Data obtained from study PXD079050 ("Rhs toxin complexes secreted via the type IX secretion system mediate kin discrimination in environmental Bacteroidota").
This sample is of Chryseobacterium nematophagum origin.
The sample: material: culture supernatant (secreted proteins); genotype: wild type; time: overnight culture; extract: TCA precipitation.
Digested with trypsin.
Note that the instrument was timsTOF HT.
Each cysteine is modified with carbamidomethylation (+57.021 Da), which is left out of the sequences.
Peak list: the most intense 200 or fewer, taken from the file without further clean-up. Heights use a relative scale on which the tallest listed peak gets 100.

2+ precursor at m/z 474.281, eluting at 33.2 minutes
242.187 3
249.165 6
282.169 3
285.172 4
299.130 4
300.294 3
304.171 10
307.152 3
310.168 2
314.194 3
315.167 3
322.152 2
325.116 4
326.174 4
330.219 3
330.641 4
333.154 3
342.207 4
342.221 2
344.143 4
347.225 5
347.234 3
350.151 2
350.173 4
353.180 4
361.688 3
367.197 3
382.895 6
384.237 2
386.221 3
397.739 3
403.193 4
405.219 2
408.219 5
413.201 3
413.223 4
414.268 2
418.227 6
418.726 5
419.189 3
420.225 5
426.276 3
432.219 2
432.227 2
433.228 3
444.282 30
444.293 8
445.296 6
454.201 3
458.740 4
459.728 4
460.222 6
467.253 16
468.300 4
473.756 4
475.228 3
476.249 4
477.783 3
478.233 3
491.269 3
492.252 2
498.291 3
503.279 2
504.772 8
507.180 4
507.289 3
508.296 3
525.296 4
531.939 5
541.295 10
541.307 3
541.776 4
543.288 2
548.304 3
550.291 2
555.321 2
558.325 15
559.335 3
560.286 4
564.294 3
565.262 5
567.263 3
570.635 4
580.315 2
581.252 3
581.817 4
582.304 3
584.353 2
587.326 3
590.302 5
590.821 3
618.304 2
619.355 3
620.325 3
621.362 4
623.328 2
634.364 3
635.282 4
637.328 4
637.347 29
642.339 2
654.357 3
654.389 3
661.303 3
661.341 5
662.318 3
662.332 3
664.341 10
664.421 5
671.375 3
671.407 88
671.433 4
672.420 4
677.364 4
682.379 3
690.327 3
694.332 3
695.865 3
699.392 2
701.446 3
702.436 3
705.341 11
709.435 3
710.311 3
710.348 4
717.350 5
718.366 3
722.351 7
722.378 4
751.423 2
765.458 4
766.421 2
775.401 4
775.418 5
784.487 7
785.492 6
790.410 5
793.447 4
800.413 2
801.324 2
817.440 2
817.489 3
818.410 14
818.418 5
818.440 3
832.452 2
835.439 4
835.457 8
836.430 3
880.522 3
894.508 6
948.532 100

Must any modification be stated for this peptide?
No.

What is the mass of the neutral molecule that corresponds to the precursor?
Take the m/z, subtract 1.00728, multiply what remains by 2, and you get 946.547 Da.

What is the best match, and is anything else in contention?
YIINPSLK (very strong)

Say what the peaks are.
242.187 y2-H2O
347.225 y3
384.237 y7-NH3²⁺
426.276 y4-H2O
444.282 y4
541.295 y5-NH3
558.325 y5
654.389 y6-NH3
671.407 y6
784.487 y7
785.492 y7 iso1

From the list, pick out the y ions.
y3, y4, y5, y6 and y7.